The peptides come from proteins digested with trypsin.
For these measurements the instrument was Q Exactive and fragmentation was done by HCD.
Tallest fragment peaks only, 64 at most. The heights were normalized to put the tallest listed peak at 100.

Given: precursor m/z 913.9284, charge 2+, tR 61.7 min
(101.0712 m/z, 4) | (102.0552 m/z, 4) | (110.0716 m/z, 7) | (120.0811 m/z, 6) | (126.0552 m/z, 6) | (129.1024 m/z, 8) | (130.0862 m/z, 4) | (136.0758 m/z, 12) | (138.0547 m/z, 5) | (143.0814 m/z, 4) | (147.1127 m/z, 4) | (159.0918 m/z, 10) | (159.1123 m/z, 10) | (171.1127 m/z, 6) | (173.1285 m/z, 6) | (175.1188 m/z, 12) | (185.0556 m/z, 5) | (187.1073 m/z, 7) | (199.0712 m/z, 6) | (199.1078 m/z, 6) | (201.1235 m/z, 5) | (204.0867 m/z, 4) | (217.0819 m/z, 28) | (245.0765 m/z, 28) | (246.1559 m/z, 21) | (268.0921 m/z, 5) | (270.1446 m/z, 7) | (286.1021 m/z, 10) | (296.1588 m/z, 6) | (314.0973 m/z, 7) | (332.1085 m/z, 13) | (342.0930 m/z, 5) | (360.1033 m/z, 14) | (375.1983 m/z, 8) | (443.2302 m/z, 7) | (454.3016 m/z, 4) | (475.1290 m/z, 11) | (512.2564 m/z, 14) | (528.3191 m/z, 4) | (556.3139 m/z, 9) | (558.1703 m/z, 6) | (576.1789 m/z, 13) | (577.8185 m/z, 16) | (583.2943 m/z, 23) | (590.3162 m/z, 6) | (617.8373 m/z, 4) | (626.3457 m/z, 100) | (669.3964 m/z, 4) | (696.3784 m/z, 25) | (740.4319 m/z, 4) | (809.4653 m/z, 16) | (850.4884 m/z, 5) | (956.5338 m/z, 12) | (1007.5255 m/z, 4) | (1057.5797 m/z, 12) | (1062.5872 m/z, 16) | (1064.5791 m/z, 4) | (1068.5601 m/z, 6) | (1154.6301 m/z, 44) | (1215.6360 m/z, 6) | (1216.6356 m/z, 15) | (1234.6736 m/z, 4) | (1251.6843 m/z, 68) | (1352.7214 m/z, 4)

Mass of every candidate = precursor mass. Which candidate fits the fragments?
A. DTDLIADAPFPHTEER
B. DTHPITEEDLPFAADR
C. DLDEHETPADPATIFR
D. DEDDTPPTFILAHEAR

D (DEDDTPPTFILAHEAR).

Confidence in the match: confident
Fragment annotation: 626.3457: y11++, 1251.6843: y11+, 1154.6301: y10+, 245.0765: b2+, 217.0819: a2+, 696.3784: y6+, 583.2943: y5+, 246.1559: y2+, 809.4653: y7+, 577.8185: y10++, 360.1033: b3+, 512.2564: y4+, 576.1789: b5+, 332.1085: a3+, 956.5338: y8+, 1057.5797: y9+, 175.1188: y1+, 475.1290: b4+, 556.3139: internal-PPTFI, 375.1983: y3+, 110.0716: imm(H), 443.2302: internal-PPTF, 296.1588: internal-TPP, 120.0811: imm(F), 558.1703: b5-H2O+, 199.1078: internal-TP, 171.1127: internal-TP-CO, 342.0930: b3-H2O+, 102.0552: imm(E), 1352.7214: y12+, 669.3964: internal-PPTFIL, 617.8373: y11-NH3++